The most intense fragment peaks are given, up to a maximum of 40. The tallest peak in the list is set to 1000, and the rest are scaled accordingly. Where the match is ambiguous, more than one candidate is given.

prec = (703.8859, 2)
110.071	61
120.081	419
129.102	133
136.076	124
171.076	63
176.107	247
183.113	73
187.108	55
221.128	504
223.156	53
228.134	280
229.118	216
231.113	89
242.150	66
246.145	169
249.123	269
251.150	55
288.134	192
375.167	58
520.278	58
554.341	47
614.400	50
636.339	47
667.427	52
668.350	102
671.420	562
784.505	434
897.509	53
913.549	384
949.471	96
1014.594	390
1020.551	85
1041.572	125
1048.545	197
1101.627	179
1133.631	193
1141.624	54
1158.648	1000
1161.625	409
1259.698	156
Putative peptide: FTGSTEIGRVIQV
Reliability: near certain
Mods: none; Chemical formula: C62H103N17O20; Share of listed intensity explained: 83%; Bonds covered: 11 of 12; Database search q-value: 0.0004
Assigned peaks:
110.071	61 unknown
120.081	419 imm(F)
129.102	133 unknown
136.076	124 unknown
171.076	63 unknown
176.107	247 unknown
183.113	73 unknown
187.108	55 unknown
221.128	504 a2
223.156	53 unknown
228.134	280 y2-H2O
229.118	216 y2-NH3
231.113	89 b2-H2O
242.150	66 int. IQ
246.145	169 y2
249.123	269 b2
251.150	55 unknown
288.134	192 b3-H2O
375.167	58 b4-H2O
520.278	58 unknown
554.341	47 unknown
614.400	50 y5
636.339	47 b12-H2O++
667.427	52 unknown
668.350	102 unknown
671.420	562 y6
784.505	434 y7
897.509	53 unknown
913.549	384 y8
949.471	96 b9
1014.594	390 y9
1020.551	85 a10
1041.572	125 unknown
1048.545	197 b10
1101.627	179 y10
1133.631	193 a11
1141.624	54 y11-NH3
1158.648	1000 y11
1161.625	409 b11
1259.698	156 y12

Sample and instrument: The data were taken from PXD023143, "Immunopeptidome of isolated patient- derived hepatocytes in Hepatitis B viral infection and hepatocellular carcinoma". Material from Homo sapiens was analysed. Was there a digestion step? No, the peptides were measured without protease treatment. Precursors were fragmented using HCD; instrument: Orbitrap Fusion Lumos.